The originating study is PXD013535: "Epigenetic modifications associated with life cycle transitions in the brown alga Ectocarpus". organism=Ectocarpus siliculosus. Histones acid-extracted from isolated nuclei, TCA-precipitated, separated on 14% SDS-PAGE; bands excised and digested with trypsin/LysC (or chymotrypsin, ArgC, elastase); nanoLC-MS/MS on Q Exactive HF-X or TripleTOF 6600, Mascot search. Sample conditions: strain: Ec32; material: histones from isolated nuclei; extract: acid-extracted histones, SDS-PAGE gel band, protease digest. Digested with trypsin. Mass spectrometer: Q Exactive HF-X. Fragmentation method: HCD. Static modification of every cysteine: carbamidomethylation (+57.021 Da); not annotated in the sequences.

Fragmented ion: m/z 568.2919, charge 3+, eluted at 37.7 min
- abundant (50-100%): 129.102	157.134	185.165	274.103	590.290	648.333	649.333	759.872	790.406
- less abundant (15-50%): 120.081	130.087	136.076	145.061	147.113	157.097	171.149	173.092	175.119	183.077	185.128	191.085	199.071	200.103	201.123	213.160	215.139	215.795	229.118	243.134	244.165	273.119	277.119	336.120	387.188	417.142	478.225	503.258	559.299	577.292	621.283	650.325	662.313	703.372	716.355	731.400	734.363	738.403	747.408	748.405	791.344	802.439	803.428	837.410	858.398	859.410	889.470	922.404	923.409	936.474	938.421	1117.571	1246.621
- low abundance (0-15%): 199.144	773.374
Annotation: 147.11 -> y1, 731.40 -> y6, 802.44 -> y7, 889.47 -> y8, 1117.57 -> y10, 559.30 -> y10 2+, 1246.62 -> y11, 716.36 -> y13 2+, 759.87 -> y14 2+, 185.13 -> b2, 129.10 -> y1-H2O, 130.09 -> y1-NH3, 157.13 -> a2, 244.17 -> a3, 273.12 -> int SGQ, 387.19 -> int DLSA
Peptide: ALSGQEDLSAEEVARK (confidence 0.99)
Modifications: none | Formula: C70H119N21O28 | Theoretical neutral mass: 1701.8533 Da | Intensity explained: 28% | Organism: Ectocarpus siliculosus | Measured neutral mass: 1701.854 Da | Order not fixed by the main ion series: A1-L2, G4-Q5, D7-L8, E11-R15